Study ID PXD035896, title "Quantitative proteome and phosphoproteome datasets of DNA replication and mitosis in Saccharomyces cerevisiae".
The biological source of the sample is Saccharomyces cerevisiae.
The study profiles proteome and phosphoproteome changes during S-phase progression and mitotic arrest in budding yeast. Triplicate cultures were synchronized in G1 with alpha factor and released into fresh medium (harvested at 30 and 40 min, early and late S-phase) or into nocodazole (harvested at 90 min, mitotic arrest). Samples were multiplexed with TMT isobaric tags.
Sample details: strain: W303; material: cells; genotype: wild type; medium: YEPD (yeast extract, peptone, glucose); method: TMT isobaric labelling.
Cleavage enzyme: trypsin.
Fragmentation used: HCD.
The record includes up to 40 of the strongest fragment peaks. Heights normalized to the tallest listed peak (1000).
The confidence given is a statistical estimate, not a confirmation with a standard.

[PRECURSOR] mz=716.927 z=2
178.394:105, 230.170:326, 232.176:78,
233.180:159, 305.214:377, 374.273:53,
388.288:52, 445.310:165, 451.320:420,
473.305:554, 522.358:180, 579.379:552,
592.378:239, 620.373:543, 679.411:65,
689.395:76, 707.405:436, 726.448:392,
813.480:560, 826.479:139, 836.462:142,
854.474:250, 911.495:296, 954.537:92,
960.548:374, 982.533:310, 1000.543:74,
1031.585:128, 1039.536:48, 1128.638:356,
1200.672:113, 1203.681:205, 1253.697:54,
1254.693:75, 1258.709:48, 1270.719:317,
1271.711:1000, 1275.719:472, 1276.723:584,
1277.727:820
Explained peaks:
305.214,whole tag
374.273,a1
445.310,a2
451.320,y1
473.305,b2
522.358,y2
579.379,y3
592.378,a3
620.373,b3
679.411,a4
689.395,b4-H2O
707.405,b4
726.448,y4
813.480,y5
826.479,a5
836.462,b5-H2O
854.474,b5
911.495,b6
954.537,a7
960.548,y6
982.533,b7
1031.585,y7
ID: [TMTpro]-PAFSFGAK[TMTpro]
Confidence in the match: 0.99
Formula: C56[13C]14H107N11[15N]4O16
Share of listed intensity explained: 56%
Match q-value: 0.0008
Taxon: Saccharomyces cerevisiae